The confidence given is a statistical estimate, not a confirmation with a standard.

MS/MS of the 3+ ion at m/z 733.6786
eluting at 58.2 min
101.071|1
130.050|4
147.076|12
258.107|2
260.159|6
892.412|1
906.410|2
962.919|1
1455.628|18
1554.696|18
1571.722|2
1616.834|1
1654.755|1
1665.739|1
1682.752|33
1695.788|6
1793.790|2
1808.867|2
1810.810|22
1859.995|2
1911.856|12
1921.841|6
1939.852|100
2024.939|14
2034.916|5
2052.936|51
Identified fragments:
imm Q	101.071
y1-NH3	130.050
y1	147.076
internal QE	258.107
y2	260.159
b11	1455.628
b12	1554.696
a13	1654.755
b13-NH3	1665.739
b13	1682.752
b14-NH3	1793.790
b14	1810.810
a15	1911.856
b15-H2O	1921.841
b15	1939.852
a16	2024.939
b16-H2O	2034.916
b16	2052.936
Peptide: EDFRDRVYQMDVQQELQ 0.90
Precursor error: +3.5 ppm
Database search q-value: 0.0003

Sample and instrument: The sample is from Bos taurus. Proteolytic digestion was not part of the sample preparation.